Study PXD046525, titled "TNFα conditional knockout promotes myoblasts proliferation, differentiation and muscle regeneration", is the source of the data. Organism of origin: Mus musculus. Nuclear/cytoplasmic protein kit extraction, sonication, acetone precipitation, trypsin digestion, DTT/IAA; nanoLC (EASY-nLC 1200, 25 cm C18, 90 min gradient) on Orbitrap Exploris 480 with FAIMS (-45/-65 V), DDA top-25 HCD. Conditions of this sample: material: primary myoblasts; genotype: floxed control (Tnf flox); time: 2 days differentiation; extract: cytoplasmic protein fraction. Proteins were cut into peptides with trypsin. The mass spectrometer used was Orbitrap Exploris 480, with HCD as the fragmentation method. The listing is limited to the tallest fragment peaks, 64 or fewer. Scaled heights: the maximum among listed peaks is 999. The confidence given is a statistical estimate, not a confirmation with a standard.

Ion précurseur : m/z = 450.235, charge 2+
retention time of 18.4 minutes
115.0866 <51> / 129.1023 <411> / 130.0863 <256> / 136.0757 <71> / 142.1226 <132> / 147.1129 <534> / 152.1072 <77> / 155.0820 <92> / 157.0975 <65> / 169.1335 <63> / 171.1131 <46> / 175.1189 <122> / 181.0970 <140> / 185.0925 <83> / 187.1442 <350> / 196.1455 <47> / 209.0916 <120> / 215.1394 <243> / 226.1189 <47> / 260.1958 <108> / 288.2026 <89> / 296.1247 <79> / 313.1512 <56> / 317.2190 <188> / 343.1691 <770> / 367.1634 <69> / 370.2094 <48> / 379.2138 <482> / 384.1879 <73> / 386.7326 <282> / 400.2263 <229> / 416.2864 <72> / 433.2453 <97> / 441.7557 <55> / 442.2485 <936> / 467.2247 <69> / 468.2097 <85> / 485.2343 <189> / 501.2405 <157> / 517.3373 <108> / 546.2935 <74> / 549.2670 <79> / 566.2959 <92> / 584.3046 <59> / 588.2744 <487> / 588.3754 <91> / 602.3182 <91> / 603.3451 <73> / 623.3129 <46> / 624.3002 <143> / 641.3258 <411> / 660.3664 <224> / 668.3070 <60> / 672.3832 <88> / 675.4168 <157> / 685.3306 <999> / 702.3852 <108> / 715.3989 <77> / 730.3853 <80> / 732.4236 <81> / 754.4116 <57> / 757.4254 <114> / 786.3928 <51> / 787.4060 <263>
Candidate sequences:
- LTPSYYR (confidence 0.95)
Modified residues: none
Elemental formula: C42H62N10O12
Bonds covered: 4 of 6
Annotated peaks: imm Y (136.0757); y1 (175.1189); a2 (187.1442); b2 (215.1394); y5^2 (343.1691); y3 (501.2405); y4 (588.2744); y5-NH3 (668.3070); y5 (685.3306)